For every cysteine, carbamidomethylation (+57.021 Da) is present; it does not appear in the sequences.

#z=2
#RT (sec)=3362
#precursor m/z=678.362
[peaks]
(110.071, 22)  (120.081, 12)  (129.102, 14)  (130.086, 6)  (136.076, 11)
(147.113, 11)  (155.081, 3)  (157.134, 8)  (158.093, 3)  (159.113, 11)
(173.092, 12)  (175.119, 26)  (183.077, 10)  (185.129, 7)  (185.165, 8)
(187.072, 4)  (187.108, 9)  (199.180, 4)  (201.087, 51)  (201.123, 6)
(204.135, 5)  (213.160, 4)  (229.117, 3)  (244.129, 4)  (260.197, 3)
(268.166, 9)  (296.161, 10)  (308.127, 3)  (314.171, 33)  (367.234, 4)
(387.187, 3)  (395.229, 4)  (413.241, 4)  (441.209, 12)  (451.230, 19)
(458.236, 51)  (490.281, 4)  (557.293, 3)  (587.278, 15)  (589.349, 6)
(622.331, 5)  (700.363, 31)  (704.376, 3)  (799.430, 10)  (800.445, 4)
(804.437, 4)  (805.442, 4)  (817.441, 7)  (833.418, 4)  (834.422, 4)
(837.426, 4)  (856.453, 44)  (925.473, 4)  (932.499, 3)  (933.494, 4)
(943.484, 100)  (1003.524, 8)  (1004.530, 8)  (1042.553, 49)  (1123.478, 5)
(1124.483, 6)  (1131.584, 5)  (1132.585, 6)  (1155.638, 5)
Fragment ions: 175.119 -> y1; 458.236 -> y4; 587.278 -> y5; 700.363 -> y6; 799.430 -> y7; 856.453 -> y8; 943.484 -> y9; 1042.553 -> y10; 1155.638 -> y11; 201.087 -> b2; 314.171 -> b3; 413.241 -> b4; 557.293 -> b6; 158.093 -> y1-17; 441.209 -> y4-17; 925.473 -> y9-18; 183.077 -> b2-18; 296.161 -> b3-18; 395.229 -> b4-18; 173.092 -> a2; 155.081 -> int(PG); 159.113 -> int(VS-28); 185.165 -> int(IV-28); 187.072 -> int(GE); 187.108 -> int(VS); 213.160 -> int(IV); 244.129 -> int(VSG)
Peptide call: EAIVSGVLEPGER [99%]
Matched intensity: 68%; Bond coverage: 9 of 12; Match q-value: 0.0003; Protein: FCD domain-containing protein (GQ588_01130, A0A857DFT6); Protein positions: 26-38; Measured neutral mass: 1354.709 Da; Residues the ladder does not order: E1-A2, P10-E12
Likely co-fragmented peptide: IAATHAGISVGEDGASHQAVEDVALMR [z=4] - 185.129 -> b2; 490.281 -> y4; 589.349 -> y5; 622.331 -> b7; 704.376 -> y6; 833.418 -> y7; 1003.524 -> y9; 1131.584 -> y10

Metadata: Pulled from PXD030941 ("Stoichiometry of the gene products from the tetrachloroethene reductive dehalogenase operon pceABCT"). The sample analysed here came from Dehalobacter restrictus. The proteins underwent trypsin digestion. Spectra were acquired by HCD fragmentation; the instrument was Orbitrap Exploris 480.